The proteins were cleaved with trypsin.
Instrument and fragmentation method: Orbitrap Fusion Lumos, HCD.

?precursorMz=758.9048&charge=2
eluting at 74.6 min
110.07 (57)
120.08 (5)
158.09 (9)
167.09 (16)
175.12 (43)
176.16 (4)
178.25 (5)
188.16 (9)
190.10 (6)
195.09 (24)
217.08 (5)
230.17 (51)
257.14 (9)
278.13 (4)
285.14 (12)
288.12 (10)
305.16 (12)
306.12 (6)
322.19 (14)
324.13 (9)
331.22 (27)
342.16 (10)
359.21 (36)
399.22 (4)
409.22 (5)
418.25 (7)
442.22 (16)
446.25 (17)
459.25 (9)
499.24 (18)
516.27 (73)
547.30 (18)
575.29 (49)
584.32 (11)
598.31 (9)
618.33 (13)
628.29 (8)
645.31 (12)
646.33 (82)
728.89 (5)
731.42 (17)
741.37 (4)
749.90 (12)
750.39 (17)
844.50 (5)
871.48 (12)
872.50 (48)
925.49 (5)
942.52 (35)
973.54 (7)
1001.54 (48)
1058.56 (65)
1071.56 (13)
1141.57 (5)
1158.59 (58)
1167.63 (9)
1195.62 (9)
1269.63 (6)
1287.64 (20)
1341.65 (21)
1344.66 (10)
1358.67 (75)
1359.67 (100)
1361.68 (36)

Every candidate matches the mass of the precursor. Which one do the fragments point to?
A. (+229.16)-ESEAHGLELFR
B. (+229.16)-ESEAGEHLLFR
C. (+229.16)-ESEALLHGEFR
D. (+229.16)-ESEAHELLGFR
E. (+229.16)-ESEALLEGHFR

Answer: E
Matched b and y ions stand at 12 for A, 12 for B, 14 for C, 12 for D and 18 for E.

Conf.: secure, 99%
What each peak is: 175.12 y1; 322.19 y2; 459.25 y3; 516.27 y4; 645.31 y5; 871.48 y7; 942.52 y8; 1071.56 y9; 1158.59 y10; 359.21 b1; 446.25 b2; 575.29 b3; 646.33 b4; 872.50 b6; 1001.54 b7; 1058.56 b8; 1195.62 b9; 598.31 b9++; 158.09 y1-NH3; 305.16 y2-NH3; 442.22 y3-NH3; 499.24 y4-NH3; 628.29 y5-NH3; 741.37 y6-NH3; 925.49 y8-NH3; 1141.57 y10-NH3; 331.22 a1; 418.25 a2; 547.30 a3; 618.33 a4; 844.50 a6; 973.54 a7; 1167.63 a9; 749.90 precursor-H2O++; 750.39 precursor-NH3++; 167.09 GH-CO internal; 195.09 GH internal; 217.08 SE internal; 257.14 HF-CO internal; 285.14 HF internal; 288.12 SEA internal; 306.12 EGH-H2O internal; 324.13 EGH internal; 342.16 GHF internal; 110.07 H immonium; 120.08 F immonium; 230.17 cleaved tag